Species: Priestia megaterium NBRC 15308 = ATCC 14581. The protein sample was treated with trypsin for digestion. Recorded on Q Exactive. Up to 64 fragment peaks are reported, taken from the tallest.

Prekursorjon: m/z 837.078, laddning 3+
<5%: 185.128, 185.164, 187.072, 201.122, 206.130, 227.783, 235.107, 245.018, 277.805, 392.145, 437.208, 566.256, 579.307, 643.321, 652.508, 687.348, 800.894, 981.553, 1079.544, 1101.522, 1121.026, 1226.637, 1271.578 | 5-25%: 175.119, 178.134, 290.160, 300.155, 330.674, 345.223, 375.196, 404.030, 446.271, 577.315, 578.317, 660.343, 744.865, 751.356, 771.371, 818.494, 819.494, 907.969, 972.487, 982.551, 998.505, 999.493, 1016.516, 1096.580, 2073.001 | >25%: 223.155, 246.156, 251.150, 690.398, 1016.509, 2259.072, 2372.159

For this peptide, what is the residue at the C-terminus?
Arginine (R).

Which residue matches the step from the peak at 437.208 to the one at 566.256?
The interval measures 129.048 and matches glutamate (E), residue mass 129.043.

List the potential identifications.
HLGEEETLVAVAEDAGLDREEAR
Chance of being right: 0.99

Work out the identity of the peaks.
175.119	y1+
187.072	GE internal
223.155	a2+
246.156	y2+
251.150	b2+
290.160	b3-H2O+
300.155	LGE internal
330.674	y5++
375.196	y3+
437.208	b4+
566.256	b5+
643.321	y5-NH3+
660.343	y5+
751.356	y14++
800.894	y15++
907.969	y17++
972.487	y18++
998.505	y9-H2O+
999.493	y9-NH3+
1016.509	y9+
1079.544	b10+
1101.522	y20++
1121.026	y21-H2O++
2073.001	y19+
2259.072	y21+
2372.159	y22+

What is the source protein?
DSBA-like thioredoxin domain protein (BG04_3807, A0A0B6A7S5), residues 131 to 153.

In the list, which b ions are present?
b2, b4, b5 and b10.